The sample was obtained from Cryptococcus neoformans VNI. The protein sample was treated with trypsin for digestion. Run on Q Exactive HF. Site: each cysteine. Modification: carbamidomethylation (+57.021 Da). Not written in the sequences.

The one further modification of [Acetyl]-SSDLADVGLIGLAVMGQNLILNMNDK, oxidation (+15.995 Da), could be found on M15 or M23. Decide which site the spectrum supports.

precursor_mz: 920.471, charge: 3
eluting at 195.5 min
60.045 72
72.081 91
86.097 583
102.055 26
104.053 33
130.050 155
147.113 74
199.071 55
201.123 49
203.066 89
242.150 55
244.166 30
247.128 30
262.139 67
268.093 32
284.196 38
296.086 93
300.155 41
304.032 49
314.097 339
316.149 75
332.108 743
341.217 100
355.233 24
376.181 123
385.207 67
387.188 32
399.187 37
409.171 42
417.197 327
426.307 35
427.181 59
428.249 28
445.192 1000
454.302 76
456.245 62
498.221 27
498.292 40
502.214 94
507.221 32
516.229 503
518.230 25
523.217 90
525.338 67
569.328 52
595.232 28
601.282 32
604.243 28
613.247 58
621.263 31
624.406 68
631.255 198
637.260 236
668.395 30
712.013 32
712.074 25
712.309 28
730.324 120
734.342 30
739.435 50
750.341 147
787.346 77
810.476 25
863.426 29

y4 at 523.217, y5 at 637.260 and y6 at 750.341 will fit M23 but will not fit M15. Modified at M23: [Acetyl]-SSDLADVGLIGLAVMGQNLILNM[Oxidation]NDK.

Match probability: 0.98
Fragment annotation:
- y1, 147.113
- y2, 262.139
- y3, 376.181
- y4, 523.217
- y5, 637.260
- y6, 750.341
- y7, 863.426
- b1, 130.050
- b3, 332.108
- b4, 445.192
- b5, 516.229
- b6, 631.255
- b7, 730.324
- b8, 787.346
- b2-H2O, 199.071
- b3-H2O, 314.097
- b4-H2O, 427.181
- b5-H2O, 498.221
- b6-H2O, 613.247
- b7-H2O, 712.309
- a1, 102.055
- a4, 417.197
- int SD, 203.066
- int GLA, 242.150
- int GLI, 284.196
- int DLA, 300.155
- int SDL, 316.149
- int NLI, 341.217
- int IGLA, 355.233
- int DVGL, 385.207
- int SDLA, 387.188
- int NLIL, 454.302
- imm(S), 60.045
- imm(V), 72.081
- imm(L/I), 86.097
- imm(M), 104.053